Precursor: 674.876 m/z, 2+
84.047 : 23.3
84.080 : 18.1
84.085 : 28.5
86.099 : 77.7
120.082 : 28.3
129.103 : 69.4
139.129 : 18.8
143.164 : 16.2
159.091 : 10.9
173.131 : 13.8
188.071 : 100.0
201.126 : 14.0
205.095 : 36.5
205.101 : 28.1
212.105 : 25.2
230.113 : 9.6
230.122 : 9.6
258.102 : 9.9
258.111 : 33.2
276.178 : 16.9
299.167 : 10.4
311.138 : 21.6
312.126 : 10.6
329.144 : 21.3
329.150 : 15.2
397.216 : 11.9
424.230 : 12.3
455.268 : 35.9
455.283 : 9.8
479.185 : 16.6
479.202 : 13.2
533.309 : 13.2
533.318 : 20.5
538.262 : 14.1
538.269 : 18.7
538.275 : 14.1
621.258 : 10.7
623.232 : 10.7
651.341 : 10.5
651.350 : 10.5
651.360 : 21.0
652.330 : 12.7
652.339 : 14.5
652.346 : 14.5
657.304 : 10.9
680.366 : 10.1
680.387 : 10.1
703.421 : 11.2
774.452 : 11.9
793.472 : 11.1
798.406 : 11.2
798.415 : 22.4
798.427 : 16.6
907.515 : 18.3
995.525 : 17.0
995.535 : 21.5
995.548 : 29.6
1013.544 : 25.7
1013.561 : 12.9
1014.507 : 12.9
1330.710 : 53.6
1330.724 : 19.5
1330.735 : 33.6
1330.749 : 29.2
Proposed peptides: {"QEALNLFKSIW": 0.99}
Elemental formula: C64H97N15O17
Monoisotopic mass: 1347.7187 Da
Organism: Homo sapiens
Precursor neutral mass: 1347.737 Da
Stretches of unproven order: Q1-E2, K8-I10
Peak labels: 86.099 imm. L/I; 205.095 y1; 258.111 b2; 120.082 imm. F; 1013.544 b9-H2O; 798.415 b7-H2O; 311.138 b3-H2O; 329.144 b3; 907.515 y7; 538.262 b5-H2O; 533.309 y4; 1014.507 b9-NH3; 652.330 b6-NH3; 424.230 b4-H2O; 793.472 y6; 159.091 imm. W; 312.126 b3-NH3; 651.350 b6-H2O; 680.387 y5; 230.113 a2

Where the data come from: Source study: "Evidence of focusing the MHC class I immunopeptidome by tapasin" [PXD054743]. organism=Homo sapiens. The sample: strain: LCL 721.220; material: B-lymphoblast cell line; genotype: HLA-B*44:02 with tapasin; extract: MHC class I immunoaffinity purified peptides, acid eluted; fraction: 7. These peptides were analyzed without prior protease digestion. Spectrometer: TripleTOF 5600.